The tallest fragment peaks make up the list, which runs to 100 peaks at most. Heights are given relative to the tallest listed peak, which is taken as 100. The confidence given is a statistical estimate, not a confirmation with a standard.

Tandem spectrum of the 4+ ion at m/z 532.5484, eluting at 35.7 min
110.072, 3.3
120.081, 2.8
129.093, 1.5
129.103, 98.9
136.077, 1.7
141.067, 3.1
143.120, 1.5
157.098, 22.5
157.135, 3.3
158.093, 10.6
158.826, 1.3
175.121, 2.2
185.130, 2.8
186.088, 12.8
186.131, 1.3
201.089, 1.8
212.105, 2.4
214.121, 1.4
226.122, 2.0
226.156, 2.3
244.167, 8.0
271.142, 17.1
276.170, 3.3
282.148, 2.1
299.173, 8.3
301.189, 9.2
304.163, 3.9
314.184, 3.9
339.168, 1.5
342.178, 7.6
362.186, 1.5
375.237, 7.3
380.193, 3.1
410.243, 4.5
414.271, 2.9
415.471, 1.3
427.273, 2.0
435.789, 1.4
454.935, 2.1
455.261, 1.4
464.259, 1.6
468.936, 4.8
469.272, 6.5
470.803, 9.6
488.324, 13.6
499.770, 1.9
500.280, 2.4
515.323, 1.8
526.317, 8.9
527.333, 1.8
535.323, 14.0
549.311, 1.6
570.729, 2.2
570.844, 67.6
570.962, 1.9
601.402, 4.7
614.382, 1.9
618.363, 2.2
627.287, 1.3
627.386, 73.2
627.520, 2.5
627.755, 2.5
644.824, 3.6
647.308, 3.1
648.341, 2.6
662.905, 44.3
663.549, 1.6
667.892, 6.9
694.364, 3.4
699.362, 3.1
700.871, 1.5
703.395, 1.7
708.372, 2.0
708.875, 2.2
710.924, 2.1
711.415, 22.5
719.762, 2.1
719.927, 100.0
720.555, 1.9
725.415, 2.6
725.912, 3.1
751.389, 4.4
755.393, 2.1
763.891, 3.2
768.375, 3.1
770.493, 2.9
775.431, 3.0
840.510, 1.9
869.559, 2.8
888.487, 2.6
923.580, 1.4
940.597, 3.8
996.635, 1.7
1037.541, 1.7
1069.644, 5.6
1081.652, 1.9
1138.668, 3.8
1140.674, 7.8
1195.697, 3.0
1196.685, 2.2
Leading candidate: ELHPSIHLAVEDGQILVTR (90%)
Elemental formula: C94H155N27O29 | Share of listed intensity explained: 8% | Bond coverage: 10 of 18 | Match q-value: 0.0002 | Protein match: Large ribosomal subunit protein uL6 (rplF, A0A8S0XAN4) | Location: 36-54 | Neutral mass: 2126.164 Da | Stretches of unproven order: E1-H3, P4-I6, H7-L8, E11-Q14
Peak identities: 488.324 (y4), 158.093 (y1-NH3), 375.237 (y3), 601.402 (y5), 110.072 (immonium H), 276.170 (y2), 763.891 (b14^2), 380.193 (b3), 725.912 (y13^2), 175.121 (y1), 499.770 (b9^2), 464.259 (b8^2), 549.311 (b10^2), 362.186 (b3-H2O), 455.261 (b8-H2O^2)
Probably mixed in: GVNALAEAVRVTLGPK (3+, m/z 532.32): 157.098 (b2), 244.167 (y2), 271.142 (b3), 301.189 (y3), 342.178 (b4), 414.271 (y4), 515.323 (y5), 770.493 (y7), 869.559 (y8), 940.597 (y9), 1069.644 (y10)

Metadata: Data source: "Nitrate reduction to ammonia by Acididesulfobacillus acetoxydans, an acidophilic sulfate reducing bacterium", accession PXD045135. Sample from Acididesulfobacillus acetoxydans. Cells sonicated, proteins reduced, alkylated, captured by protein aggregation capture, trypsin digested, C8 cleanup; nanoLC EASY-nLC1000 C18 50 min gradient, Orbitrap Exploris 480 DDA, MaxQuant LFQ. Recorded for this sample: strain: DSM 29876; material: cells; medium: anoxic basal medium with glycerol and yeast extract; time: mid-exponential phase; treatment: sulfate as electron acceptor (20 mM sulfate). Peptides were generated by digestion with trypsin. The measurements used Orbitrap Exploris 480 as the mass spectrometer and HCD for fragmentation.